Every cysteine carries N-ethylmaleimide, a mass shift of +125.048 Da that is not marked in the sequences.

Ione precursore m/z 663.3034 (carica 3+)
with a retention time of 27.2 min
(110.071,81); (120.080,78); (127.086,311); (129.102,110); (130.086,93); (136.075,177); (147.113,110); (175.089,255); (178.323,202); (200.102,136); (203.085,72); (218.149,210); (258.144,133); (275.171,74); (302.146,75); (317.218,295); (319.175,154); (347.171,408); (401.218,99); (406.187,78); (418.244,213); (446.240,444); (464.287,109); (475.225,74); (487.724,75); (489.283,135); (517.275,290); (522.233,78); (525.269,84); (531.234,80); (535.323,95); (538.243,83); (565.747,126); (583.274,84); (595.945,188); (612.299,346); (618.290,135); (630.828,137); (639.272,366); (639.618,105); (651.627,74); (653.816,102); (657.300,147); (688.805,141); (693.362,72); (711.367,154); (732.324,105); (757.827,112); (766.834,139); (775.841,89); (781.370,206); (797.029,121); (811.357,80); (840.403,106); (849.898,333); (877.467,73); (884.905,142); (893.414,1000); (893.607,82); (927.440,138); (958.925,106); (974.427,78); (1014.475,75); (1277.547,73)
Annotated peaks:
147.113  y(1) +K
275.171  y(2) +Q
525.269  y(4) +SY
612.299  y(5) +S
711.367  y(6) +V
840.403  y(7) +E
927.440  y(8) +S
1014.475  y(9) +S
781.370  y(13)^2
849.898  y(14)^2 +H
893.414  y(15)^2 +S
595.945  y(15)^3
958.925  y(16)^2 +M
203.085  b(2) +AM
583.274  b(5) +SHR
811.357  b(7) +PM
406.187  b(7)^2
974.427  b(8) +Y
487.724  b(8)^2
531.234  b(9)^2 +S
1277.547  b(11) +SE
639.272  b(11)^2
688.805  b(12)^2 +V
732.324  b(13)^2 +S
775.841  b(14)^2 +S
129.102  y(1)-18
130.086  y(1)-17
258.144  y(2)-17
693.362  y(6)-18
884.905  y(15)-17^2
522.233  b(9)-18^2
565.747  b(10)-18^2
766.834  b(14)-18^2
175.089  a(2)
657.300  parent-18^3
110.071  imm H
136.075  imm Y
Possible sequences:
1. AMSHRPMYSSEVSSYQK: 99%
Mods: none
Monoisotopic mass: 1986.8928 Da
Precursor mass error: -2.2 ppm
Termini: one end was not made by the enzyme
Stretches of unproven order: P6-M7

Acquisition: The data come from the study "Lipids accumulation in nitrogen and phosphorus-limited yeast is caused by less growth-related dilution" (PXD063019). The study covers Yarrowia lipolytica and Rhodotorula toruloides. Recorded for this sample: strain: IFO0880; material: cells; method: label-free data-dependent acquisition, Orbitrap Fusion Lumos. Digestion was done with trypsin. Note that fragmentation was by HCD.